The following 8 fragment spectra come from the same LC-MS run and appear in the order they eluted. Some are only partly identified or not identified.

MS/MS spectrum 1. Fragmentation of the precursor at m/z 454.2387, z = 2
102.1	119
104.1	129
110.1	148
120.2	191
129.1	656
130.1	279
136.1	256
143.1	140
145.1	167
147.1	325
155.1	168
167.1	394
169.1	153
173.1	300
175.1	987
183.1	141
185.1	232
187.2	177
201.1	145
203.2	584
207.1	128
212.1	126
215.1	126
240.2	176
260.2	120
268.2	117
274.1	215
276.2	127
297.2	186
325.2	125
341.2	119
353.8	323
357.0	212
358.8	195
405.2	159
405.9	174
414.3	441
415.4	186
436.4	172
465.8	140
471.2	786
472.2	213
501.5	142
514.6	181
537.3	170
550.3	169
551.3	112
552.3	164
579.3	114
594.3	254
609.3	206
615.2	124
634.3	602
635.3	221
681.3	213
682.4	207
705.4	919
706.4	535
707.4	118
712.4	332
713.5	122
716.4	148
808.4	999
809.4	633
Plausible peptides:
1. VCAYGPGLK (confidence 90%)
From protein: Filamin-C (FLNC, Q14315); Residues: 1065-1073
Peak assignments: 129.1 y1-H2O | 136.1 immonium Y | 147.1 y1 | 175.1 a2 | 185.1 b2-H2O | 203.2 b2 | 260.2 y2 | 274.1 b3 | 414.3 y4 | 471.2 y5 | 472.2 y5 isotope | 634.3 y6 | 635.3 y6 isotope | 705.4 y7 | 706.4 y7 isotope | 808.4 y8 | 809.4 y8 isotope

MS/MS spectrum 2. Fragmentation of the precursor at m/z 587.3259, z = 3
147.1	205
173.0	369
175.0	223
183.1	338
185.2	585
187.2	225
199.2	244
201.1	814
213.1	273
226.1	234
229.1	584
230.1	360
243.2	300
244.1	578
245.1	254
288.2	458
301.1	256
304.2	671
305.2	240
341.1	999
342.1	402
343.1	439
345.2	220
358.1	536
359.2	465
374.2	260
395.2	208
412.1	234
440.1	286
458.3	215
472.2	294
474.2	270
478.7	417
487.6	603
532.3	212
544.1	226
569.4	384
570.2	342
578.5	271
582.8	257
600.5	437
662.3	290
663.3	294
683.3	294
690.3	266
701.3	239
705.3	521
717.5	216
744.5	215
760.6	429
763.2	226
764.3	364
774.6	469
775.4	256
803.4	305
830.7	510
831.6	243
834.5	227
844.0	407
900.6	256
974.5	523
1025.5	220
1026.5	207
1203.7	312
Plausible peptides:
1. VLDTKWTLLQEQGTK (confidence 70%)
Peak assignments: 147.1 y1 | 185.2 a2 | 213.1 b2 | 690.3 y6 | 774.6 y13 2+ | 803.4 y7 | 830.7 y14 2+ | 1203.7 y10

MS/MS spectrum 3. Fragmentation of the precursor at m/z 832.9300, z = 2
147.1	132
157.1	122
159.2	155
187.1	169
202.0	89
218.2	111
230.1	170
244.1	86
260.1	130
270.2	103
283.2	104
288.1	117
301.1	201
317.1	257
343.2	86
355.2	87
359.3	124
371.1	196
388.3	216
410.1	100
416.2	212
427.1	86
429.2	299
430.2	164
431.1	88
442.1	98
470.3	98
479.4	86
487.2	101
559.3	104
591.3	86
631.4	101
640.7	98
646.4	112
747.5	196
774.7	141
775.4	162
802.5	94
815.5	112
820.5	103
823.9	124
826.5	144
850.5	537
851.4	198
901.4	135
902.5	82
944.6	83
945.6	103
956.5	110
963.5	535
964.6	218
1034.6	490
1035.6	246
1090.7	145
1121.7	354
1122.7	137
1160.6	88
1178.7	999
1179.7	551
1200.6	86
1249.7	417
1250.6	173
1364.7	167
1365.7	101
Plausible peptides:
1. VSNDAGSALCTSSIVIK (confidence 90%)
From protein: Titin (TTN, Q8WZ42); Residues: 9251-9267
Peak assignments: 147.1 y1 | 159.2 a2 | 187.1 b2 | 260.1 y2 | 283.2 b3-H2O | 301.1 b3 | 359.3 y3 | 388.3 a4 | 416.2 b4 | 487.2 b5 | 559.3 y5 | 631.4 b7 | 646.4 y6 | 747.5 y7 | 815.5 b9 | 823.9 precursor-H2O 2+ | 850.5 y8 | 851.4 y8 isotope | 901.4 b10-NH3 | 902.5 b10-NH3 isotope | 963.5 y9 | 964.6 y9 isotope | 1034.6 y10 | 1035.6 y10 isotope | 1121.7 y11 | 1122.7 y11 isotope | 1160.6 y12-H2O | 1178.7 y12 | 1179.7 y12 isotope | 1249.7 y13 | 1250.6 y13 isotope | 1364.7 y14 | 1365.7 y14 isotope

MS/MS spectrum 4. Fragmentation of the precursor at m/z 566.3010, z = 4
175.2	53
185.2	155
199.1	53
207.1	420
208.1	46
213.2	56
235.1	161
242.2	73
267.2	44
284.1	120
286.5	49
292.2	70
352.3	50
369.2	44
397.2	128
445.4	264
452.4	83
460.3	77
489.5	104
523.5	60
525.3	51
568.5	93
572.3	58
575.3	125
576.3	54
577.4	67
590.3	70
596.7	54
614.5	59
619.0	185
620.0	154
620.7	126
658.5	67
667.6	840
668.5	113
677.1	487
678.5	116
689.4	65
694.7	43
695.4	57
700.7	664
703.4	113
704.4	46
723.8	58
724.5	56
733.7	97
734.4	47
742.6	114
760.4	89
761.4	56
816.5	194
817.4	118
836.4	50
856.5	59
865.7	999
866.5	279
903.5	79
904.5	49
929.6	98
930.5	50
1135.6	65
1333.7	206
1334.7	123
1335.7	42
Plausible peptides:
1. YAGLKPGELPTCESLKDTIAR (confidence 90%)
From protein: Phosphoglycerate mutase 2 (PGAM2, P15259); Residues: 142-162
Peak assignments: 175.2 y1 | 207.1 a2 | 235.1 b2 | 267.2 b5 2+ | 292.2 b3 | 352.3 y6 2+ | 445.4 y12 3+ | 452.4 y8 2+ | 460.3 y4 | 568.5 y10 2+ | 575.3 y5 | 576.3 y5 isotope | 619.0 y11 2+ | 658.5 y12-H2O 2+ | 667.6 y12 2+ | 677.1 y19 3+ | 700.7 y20 3+ | 703.4 y6 | 704.4 y6 isotope | 816.5 y7 | 817.4 y7 isotope | 856.5 y16-H2O 2+ | 865.7 y16 2+ | 903.5 y8 | 904.5 y8 isotope | 929.6 b9 or y17 2+ | 1135.6 y10 | 1333.7 y12 | 1334.7 y12 isotope

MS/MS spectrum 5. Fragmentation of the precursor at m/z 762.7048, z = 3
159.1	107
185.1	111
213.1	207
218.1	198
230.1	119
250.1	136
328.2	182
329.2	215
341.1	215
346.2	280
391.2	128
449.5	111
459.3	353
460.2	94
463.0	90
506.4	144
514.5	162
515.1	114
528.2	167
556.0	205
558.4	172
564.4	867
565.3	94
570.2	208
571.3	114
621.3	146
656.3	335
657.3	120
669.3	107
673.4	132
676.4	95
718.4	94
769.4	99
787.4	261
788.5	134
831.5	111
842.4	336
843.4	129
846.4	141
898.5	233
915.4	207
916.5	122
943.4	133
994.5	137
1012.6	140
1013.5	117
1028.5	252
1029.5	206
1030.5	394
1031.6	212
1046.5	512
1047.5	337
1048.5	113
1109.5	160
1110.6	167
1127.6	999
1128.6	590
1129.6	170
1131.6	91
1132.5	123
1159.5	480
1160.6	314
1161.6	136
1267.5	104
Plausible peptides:
1. NYLHQWTCLPDQNDVIQAK (confidence 90%)
From protein: Nebulin (NEB, P20929)
Peak assignments: 159.1 immonium W | 218.1 y2 | 250.1 a2 | 328.2 y3-H2O | 346.2 y3 | 391.2 b3 | 459.3 y4 | 460.2 y4 isotope | 528.2 b4 | 558.4 y5 | 564.4 y10 2+ | 656.3 b5 | 657.3 b5 isotope | 673.4 y6 | 787.4 y7 | 788.5 y7 isotope | 842.4 b6 | 843.4 b6 isotope | 898.5 y8-NH3 | 915.4 y8 or a7 | 943.4 b7 | 1028.5 b8-H2O | 1030.5 y9 | 1031.6 y9 isotope | 1046.5 b8 | 1047.5 b8 isotope | 1127.6 y10 | 1128.6 y10 isotope | 1159.5 b9 | 1160.6 b9 isotope

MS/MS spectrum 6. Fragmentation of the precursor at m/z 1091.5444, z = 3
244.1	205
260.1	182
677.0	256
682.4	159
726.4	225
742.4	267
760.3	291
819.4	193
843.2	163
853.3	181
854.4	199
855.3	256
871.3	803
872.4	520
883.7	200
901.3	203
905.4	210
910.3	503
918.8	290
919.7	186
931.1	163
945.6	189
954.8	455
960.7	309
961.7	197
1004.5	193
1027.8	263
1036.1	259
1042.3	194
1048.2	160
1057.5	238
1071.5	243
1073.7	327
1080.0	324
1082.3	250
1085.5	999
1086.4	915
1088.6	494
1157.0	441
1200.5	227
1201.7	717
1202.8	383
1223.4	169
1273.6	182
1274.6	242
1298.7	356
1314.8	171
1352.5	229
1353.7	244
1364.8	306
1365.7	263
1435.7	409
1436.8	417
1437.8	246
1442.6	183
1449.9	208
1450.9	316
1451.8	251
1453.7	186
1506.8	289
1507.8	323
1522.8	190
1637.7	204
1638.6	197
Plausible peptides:
1. (-17.03)-QREEQAEPDGTEVADKAAYLQSLNSADLLK (confidence 90%)
Modifications: cyclisation to pyroglutamate on the N-terminus; Share of listed intensity explained: 40%; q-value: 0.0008
Peak assignments: 260.1 y2 | 742.4 y7-H2O | 760.3 y7 | 854.4 b7 | 883.7 b16 2+ | 954.8 b18 2+ | 960.7 y18 2+ | 1071.5 y10-NH3 | 1085.5 precursor-H2O 3+ | 1088.6 y10 | 1157.0 b21 2+ | 1200.5 b22 2+ | 1201.7 y11 | 1202.8 y11 isotope | 1274.6 y24 2+ | 1364.8 y12 | 1365.7 y12 isotope | 1435.7 y13 | 1436.8 y13 isotope | 1450.9 b27 2+ | 1506.8 y14

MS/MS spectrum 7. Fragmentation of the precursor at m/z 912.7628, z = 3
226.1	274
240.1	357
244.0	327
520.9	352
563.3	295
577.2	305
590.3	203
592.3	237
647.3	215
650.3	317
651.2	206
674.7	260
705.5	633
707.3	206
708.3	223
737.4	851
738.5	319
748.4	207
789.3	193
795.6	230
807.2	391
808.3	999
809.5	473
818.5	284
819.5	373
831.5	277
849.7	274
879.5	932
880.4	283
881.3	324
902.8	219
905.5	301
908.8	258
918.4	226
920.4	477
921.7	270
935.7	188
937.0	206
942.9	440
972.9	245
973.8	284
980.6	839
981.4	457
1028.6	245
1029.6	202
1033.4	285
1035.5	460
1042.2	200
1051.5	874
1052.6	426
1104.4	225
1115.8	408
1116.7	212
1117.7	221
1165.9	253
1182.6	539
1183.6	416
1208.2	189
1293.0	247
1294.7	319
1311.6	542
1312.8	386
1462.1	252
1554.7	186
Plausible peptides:
1. EKLCYVALDFENEMATAASSSSLEK (confidence 90%)
Peak assignments: 240.1 b2-H2O | 563.3 y5 | 647.3 y13-H2O 2+ or b11-H2O 2+ | 650.3 y6 | 708.3 a6 | 737.4 y7 | 738.5 y7 isotope | 789.3 b7-H2O | 808.3 y8 | 809.5 y8 isotope | 879.5 y9 | 880.4 y9 isotope | 908.8 y17 2+ | 920.4 b8 or b16-H2O 2+ | 980.6 y10 | 981.4 y10 isotope | 1033.4 y11-H2O | 1035.5 b9 | 1051.5 y11 | 1052.6 y11 isotope | 1182.6 y12 or b10 | 1311.6 y13 or b11 | 1554.7 y15 or b13

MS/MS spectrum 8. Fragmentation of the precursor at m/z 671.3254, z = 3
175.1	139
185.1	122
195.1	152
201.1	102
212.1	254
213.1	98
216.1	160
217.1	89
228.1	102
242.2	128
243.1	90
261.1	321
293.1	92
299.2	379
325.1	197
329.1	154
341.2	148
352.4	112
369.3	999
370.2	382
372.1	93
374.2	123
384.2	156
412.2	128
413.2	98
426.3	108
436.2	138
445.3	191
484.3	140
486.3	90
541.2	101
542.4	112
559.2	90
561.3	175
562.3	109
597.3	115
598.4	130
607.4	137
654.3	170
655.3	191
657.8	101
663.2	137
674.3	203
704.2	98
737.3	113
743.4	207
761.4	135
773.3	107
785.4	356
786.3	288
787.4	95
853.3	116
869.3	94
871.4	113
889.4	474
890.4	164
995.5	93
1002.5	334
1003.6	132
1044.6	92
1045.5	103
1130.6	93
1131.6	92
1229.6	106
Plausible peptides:
1. YETNLTFVGCVGMLDPPR (confidence 90%)
From protein: Sarcoplasmic/endoplasmic reticulum calcium ATPase 2 (ATP2A2, P16615); Residues: 586-603
Peak assignments: 175.1 y1 | 185.1 y3 2+ | 293.1 b2 | 299.2 y5 2+ | 369.3 y3 | 484.3 y4 | 597.3 y5 | 785.4 y7 | 869.3 b7 | 1044.6 y10

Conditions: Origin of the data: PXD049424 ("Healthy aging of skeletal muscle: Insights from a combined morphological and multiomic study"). Species: Homo sapiens. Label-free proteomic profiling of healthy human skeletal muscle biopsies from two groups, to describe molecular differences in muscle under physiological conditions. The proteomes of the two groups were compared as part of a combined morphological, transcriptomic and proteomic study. Sample conditions: material: skeletal muscle biopsy; clinical group: healthy (no neuromuscular disorder); extract: whole tissue protein lysate, tryptic digest. The protease here was trypsin. Which instrument and fragmentation? Orbitrap Fusion Lumos and HCD. Fragment masses are of low resolution, good to about 0.5 m/z.